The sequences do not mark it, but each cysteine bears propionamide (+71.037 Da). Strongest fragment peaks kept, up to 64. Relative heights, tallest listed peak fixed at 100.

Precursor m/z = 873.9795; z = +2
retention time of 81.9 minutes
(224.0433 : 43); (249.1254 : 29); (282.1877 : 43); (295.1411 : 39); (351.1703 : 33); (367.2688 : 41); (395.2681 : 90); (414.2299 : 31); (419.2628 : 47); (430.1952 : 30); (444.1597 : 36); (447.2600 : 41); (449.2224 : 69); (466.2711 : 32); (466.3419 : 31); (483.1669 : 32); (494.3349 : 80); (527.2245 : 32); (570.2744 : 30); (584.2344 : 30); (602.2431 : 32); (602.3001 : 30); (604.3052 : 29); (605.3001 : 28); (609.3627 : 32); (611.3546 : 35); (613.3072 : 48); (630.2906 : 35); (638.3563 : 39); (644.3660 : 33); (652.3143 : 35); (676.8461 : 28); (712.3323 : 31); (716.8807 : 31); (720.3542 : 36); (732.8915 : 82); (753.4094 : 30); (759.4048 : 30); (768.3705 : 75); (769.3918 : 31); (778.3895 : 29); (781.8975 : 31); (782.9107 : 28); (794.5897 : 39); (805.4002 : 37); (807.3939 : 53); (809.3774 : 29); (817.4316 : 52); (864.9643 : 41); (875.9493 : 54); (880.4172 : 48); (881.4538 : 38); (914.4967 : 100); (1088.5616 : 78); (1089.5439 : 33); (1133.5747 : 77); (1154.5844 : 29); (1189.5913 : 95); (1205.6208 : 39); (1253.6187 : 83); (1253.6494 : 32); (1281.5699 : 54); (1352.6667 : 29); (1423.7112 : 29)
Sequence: LPIAVN[Deamidated]GSLIYGVCAGK
Reliability: 98%
Other candidates: -
PTMs: deamidation on N6
Chemical formula: C79H131N19O23S
Calculated mass: 1745.9386 Da
Explained intensity: 30%
Backbone bonds with an ion: 10 of 16
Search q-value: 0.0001
Protein match: Glutamyl-tRNA(Gln) amidotransferase subunit B, mitochondrial (GATB, O75879)
Precursor neutral mass: 1745.944 Da
Marked peaks: [(367.27, "a_4"), (395.27, "b_4"), (447.26, "int(LIYG)"), (449.22, "y_4"), (466.34, "a_5"), (494.33, "b_5"), (605.30, "y_6"), (609.36, "b_6"), (676.85, "y_13++"), (753.41, "b_8"), (768.37, "y_7"), (817.43, "y_16++"), (864.96, "parent-H2O++"), (881.45, "y_8"), (1253.62, "y_12"), (1352.67, "y_13"), (1423.71, "y_14")]

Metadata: The sample originates from Homo sapiens. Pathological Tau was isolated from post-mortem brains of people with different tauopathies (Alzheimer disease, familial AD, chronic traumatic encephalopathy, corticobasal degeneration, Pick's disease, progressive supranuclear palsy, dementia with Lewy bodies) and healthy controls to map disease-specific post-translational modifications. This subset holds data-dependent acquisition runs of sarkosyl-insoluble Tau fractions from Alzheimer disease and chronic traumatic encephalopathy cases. Sample details: material: cerebral cortex; clinical group: chronic traumatic encephalopathy; extract: sarkosyl-insoluble fraction. Digestion enzyme: trypsin. Acquired on timsTOF Pro.